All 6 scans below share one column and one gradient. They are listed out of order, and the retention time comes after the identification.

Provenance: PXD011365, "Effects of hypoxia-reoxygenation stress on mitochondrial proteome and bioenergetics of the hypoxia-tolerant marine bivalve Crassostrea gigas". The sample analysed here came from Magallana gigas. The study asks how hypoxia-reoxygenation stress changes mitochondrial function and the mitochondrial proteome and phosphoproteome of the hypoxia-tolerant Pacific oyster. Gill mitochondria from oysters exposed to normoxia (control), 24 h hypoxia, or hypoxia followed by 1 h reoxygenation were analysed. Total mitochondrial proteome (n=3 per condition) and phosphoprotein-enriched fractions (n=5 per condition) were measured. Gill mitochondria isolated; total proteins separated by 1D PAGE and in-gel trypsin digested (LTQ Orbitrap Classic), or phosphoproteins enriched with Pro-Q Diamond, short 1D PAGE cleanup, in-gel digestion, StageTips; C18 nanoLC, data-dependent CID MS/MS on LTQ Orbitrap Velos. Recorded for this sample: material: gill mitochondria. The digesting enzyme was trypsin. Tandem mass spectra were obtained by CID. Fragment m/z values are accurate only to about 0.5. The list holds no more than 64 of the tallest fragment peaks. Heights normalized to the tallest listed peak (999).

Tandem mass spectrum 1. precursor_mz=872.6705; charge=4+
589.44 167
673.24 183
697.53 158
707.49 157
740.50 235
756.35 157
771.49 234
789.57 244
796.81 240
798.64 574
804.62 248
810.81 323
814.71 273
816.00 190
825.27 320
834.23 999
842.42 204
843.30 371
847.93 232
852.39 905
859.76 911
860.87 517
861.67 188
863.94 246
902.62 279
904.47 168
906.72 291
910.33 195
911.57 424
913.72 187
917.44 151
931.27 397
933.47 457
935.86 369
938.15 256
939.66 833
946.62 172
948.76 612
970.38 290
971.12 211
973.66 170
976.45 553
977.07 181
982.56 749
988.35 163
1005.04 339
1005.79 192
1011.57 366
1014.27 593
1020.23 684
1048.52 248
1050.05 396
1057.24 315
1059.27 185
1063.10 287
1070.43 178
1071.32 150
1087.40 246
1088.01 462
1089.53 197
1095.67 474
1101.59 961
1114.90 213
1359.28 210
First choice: DADELESWIYEKLQTASDESYKDPTNLQAK (confidence 90%)
Peak assignments: 589.44 (y10²⁺) | 673.24 (b6) | 697.53 (y12²⁺) | 740.50 (b12²⁺) | 756.35 (y20³⁺) | 771.49 (y7) | 796.81 (b13²⁺) | 834.23 (y15²⁺) | 902.62 (b15-H2O²⁺) | 906.72 (b23³⁺) | 910.33 (y23³⁺) | 911.57 (b15²⁺) | 938.15 (b16-H2O²⁺) | 948.76 (y17²⁺) | 1005.04 (y18²⁺) | 1020.23 (y26³⁺) | 1059.27 (b9) | 1063.10 (y27³⁺) | 1101.59 (y28³⁺) | 1359.28 (b23²⁺)
Recorded at 75.5 min

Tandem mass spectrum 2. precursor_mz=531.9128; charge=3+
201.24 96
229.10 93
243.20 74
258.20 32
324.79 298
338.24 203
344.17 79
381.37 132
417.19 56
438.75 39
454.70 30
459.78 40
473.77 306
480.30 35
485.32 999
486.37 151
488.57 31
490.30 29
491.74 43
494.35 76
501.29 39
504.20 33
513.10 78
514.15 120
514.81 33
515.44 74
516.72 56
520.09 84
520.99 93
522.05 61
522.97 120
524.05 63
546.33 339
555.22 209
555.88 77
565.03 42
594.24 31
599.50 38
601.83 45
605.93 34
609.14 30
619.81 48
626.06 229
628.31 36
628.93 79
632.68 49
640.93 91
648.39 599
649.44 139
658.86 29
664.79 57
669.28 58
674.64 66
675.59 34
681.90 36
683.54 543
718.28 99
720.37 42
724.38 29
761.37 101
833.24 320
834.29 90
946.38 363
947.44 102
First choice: DLDPNYDLYFYR (confidence 99%)
Peak assignments: 229.10 (b2) | 324.79 (y4²⁺) | 338.24 (y2) | 344.17 (b3) | 381.37 (y5²⁺) | 417.19 (b7²⁺) | 438.75 (y6²⁺) | 473.77 (b8²⁺) | 485.32 (y3) | 486.37 (y3 isotope) | 520.09 (y7²⁺) | 546.33 (b9-H2O²⁺) | 555.22 (b5) | 626.06 (y9²⁺) | 648.39 (y4) | 649.44 (y4 isotope) | 683.54 (y10²⁺) | 718.28 (b6) | 761.37 (y5) | 833.24 (b7) | 834.29 (b7 isotope) | 946.38 (b8) | 947.44 (b8 isotope)
Recorded at 71.2 min

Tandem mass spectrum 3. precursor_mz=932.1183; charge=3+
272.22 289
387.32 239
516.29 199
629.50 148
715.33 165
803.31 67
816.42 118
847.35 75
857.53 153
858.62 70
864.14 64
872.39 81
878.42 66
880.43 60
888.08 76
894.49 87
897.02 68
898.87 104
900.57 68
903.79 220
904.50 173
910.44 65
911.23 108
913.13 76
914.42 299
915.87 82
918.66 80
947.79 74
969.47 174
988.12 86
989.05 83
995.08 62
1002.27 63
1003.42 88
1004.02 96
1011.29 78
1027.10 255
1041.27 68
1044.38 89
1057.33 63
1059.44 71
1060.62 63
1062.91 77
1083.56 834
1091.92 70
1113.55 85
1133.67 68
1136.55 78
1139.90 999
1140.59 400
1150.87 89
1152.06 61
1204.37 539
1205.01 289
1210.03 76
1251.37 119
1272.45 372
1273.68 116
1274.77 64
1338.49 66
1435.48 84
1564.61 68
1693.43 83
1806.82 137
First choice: FVEPLETLDEVYEEIMDLLEDPR (confidence 99%)
Peak assignments: 272.22 (y2) | 387.32 (y3) | 516.29 (y4) | 629.50 (y5) | 715.33 (b6) | 816.42 (b7) | 847.35 (b14²⁺) | 857.53 (y7) | 858.62 (y7 isotope) | 903.79 (b15²⁺) | 969.47 (b16²⁺) | 1027.10 (b17²⁺) | 1044.38 (b9) | 1083.56 (b18²⁺) | 1139.90 (b19²⁺) | 1204.37 (b20²⁺) | 1210.03 (y20²⁺) | 1272.45 (b11) | 1435.48 (b12) | 1564.61 (b13) | 1806.82 (b15)
Recorded at 79.8 min

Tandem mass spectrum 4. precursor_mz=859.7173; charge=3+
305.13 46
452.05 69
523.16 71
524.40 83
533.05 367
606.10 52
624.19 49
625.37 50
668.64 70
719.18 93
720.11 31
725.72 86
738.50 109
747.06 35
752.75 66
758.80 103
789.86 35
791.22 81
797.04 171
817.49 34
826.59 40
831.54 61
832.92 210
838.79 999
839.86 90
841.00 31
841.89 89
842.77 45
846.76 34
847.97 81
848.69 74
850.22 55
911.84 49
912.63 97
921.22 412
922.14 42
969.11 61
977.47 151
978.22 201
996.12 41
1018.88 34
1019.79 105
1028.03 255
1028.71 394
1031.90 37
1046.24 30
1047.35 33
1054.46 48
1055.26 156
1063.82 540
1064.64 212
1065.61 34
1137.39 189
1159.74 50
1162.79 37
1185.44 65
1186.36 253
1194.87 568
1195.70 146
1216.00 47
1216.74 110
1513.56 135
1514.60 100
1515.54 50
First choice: (ac)-M(ox)DFATLDM(ox)ENRDPNDINNHLK (confidence 99%)
Peak assignments: 305.13 (b2) | 452.05 (b3) | 523.16 (b4) | 533.05 (y9²⁺) | 624.19 (b5) | 625.37 (y5) | 668.64 (y11²⁺) | 725.72 (y12²⁺) | 738.50 (y6) | 758.80 (y19³⁺) | 789.86 (y13²⁺) | 797.04 (b13-H2O²⁺ or y20³⁺) | 921.22 (y15²⁺) | 1028.03 (y17²⁺) | 1063.82 (y18²⁺) | 1137.39 (y19²⁺) | 1159.74 (b19²⁺) | 1194.87 (y20²⁺) | 1216.00 (b20²⁺) | 1513.56 (b12) | 1514.60 (b12 isotope)
Recorded at 52.2 min

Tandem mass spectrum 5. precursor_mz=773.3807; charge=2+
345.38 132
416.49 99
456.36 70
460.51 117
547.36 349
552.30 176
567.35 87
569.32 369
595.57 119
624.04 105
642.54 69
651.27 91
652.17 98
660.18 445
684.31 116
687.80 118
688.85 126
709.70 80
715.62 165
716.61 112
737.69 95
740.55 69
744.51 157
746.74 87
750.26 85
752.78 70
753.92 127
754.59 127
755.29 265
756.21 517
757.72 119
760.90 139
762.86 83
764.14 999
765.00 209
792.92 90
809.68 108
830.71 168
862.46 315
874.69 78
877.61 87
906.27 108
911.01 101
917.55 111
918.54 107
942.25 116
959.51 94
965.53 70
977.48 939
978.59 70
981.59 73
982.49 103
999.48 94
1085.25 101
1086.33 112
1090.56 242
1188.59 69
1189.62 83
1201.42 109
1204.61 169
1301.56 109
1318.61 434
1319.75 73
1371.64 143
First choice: NINNLDSDLSDGLR (confidence 99%)
Peak assignments: 345.38 (y3) | 456.36 (b4) | 547.36 (y5) | 552.30 (b5-NH3) | 569.32 (b5) | 660.18 (y12²⁺) | 684.31 (b6) | 764.14 (p-H2O²⁺) | 862.46 (y8) | 959.51 (y9-H2O) | 977.48 (y9) | 978.59 (y9 isotope) | 981.59 (b9-H2O) | 982.49 (b9-NH3) | 999.48 (b9) | 1090.56 (y10) | 1201.42 (b11) | 1204.61 (y11) | 1318.61 (y12) | 1319.75 (y12 isotope) | 1371.64 (b13)
Recorded at 55.2 min

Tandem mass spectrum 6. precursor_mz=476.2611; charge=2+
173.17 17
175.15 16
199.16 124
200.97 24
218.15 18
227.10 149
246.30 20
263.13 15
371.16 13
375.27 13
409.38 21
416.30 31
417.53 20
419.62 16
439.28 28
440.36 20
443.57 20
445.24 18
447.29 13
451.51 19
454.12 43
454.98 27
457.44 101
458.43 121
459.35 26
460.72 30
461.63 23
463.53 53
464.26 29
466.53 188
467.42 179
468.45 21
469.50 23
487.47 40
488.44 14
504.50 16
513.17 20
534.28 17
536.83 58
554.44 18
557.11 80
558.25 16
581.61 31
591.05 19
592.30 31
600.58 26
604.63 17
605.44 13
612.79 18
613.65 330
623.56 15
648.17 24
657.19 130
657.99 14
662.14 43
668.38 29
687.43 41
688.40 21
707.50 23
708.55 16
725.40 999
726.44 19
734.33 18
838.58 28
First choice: LLGSSFEAK (confidence 99%)
Peak assignments: 199.16 (a2) | 227.10 (b2) | 458.43 (b5) | 459.35 (b5 isotope) | 668.38 (y6) | 707.50 (y7-H2O) | 725.40 (y7) | 726.44 (y7 isotope) | 838.58 (y8)
Recorded at 38.1 min